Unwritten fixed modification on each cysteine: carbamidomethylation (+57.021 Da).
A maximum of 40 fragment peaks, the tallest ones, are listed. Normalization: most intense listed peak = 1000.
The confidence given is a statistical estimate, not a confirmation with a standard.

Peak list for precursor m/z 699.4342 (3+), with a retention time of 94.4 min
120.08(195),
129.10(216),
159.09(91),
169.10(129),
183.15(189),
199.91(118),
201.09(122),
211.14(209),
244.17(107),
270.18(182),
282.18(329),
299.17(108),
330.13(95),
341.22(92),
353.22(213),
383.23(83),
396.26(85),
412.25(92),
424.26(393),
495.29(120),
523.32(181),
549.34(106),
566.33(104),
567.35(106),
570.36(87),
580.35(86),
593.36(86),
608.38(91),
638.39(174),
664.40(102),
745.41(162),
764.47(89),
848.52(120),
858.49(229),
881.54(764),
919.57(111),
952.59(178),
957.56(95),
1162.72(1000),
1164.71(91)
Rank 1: GVIAAPALAAVPLAPTIALAAPK
Match confidence: 90%
PTMs: none
Formula: C99H170N24O25
Monoisotopic mass: 2095.2769 Da
Precursor mass error: +1.8 ppm
Explained intensity: 67%
Cleavages seen: 10 of 22
Stretches of unproven order: G1-I3, P6-A7, L8-A9, A10-V11, P12-L13, P15-I17, A18-A21, P22-K23
Assignments:
* 129.10 = a2
* 169.10 = int(AP)
* 183.15 = int(PL-CO)
* 211.14 = int(PL)
* 244.17 = y2
* 270.18 = b3
* 282.18 = int(PAL)
* 341.22 = b4
* 353.22 = int(IAAP)
* 383.23 = int(LAPT)
* 412.25 = b5
* 424.26 = int(PALAA)
* 523.32 = int(PALAAV)
* 567.35 = int(PTIALA)
* 570.36 = y6
* 580.35 = b7
* 593.36 = int(PLAPTI)
* 764.47 = b9
* 881.54 = y9
* 952.59 = y10
* 1162.72 = y12
Probable co-eluting peptide: AEELVLGDVVEVK, charge 2, m/z 700.39; its peaks: b2 201.09, b3 330.13, y7 745.41, y8 858.49, y9 957.56

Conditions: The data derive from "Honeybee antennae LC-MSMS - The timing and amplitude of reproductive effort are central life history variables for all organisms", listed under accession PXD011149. The sample was taken from Apis mellifera. The peptides result from digestion with trypsin. Mass spectrometer used: Q Exactive.